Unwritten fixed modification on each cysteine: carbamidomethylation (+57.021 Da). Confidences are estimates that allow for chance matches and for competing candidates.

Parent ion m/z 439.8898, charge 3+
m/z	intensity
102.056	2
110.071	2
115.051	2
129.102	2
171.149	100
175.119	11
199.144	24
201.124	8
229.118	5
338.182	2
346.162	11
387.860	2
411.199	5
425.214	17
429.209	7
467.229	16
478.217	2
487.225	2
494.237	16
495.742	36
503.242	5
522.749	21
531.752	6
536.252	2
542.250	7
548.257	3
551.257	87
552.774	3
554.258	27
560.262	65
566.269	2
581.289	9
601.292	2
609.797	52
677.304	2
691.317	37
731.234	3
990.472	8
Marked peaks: 175.12 -> y1 +R, 338.18 -> y2 +Y, 425.21 -> y3 +S, 554.26 -> y4 +E, 691.32 -> y5 +H, 346.16 -> y5²⁺, 467.23 -> y6²⁺ +K[GG], 990.47 -> y7 +G, 495.74 -> y7²⁺, 560.26 -> y8²⁺ +E, 609.80 -> y9²⁺ +V, 199.14 -> b2 +VV, 536.25 -> y4-H2O, 487.23 -> y7-NH3²⁺, 551.26 -> y8-H2O²⁺, 171.15 -> a2, 201.12 -> int VE-CO, 229.12 -> int VE, 411.20 -> int EGK[GG]-H2O, 429.21 -> int EGK[GG], 566.27 -> int EGK[GG]H, 102.06 -> imm(E), 110.07 -> imm(H)
Peptide candidates: {"VVEGK[GG]HESYR": "99%"}
Molecular formula: C56H88N18O19
Monoisotopic mass: 1316.6473 Da
Explained intensity: 86%
Backbone bonds with an ion: 9 of 9
From protein: Cytohesin-4 (Cyth4, Q80YW0)
Protein's organism: Mus musculus

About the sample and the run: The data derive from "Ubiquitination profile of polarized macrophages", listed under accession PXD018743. The sample was prepared from Mus musculus. Conditions of this sample: material: macrophages; treatment: vehicle (PBS); extract: K-ε-GG ubiquitin remnant peptide enrichment. The digest was prepared with trypsin. Run on Q Exactive, fragmented with HCD.